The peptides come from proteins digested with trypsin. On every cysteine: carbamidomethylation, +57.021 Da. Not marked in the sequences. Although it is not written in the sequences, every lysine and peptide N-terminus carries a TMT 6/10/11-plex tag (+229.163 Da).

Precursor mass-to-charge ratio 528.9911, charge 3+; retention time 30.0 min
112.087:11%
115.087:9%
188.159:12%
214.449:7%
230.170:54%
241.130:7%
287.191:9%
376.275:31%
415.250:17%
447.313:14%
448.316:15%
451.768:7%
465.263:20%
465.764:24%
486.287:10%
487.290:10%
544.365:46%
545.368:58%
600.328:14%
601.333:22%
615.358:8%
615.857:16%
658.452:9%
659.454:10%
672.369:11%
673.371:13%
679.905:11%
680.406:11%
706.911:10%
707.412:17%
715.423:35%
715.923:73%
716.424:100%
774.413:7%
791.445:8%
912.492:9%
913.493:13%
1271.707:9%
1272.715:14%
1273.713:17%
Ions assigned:
y1	376.275
y2	447.313
y3	544.365
b1	287.191
b2	415.250
b3	486.287
b4	600.328
immonium R-NH3	112.087
whole tag	230.170
Candidates:
  GQANATRIPAK - 0.99
Chemical formula: C63[13C]8H123N19[15N]2O19
Mass error: +0.1 ppm
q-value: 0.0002
Protein: Microtubule-associated protein tau (MAPT, P10636)
Taxon: Homo sapiens
Measured neutral mass: 1583.951 Da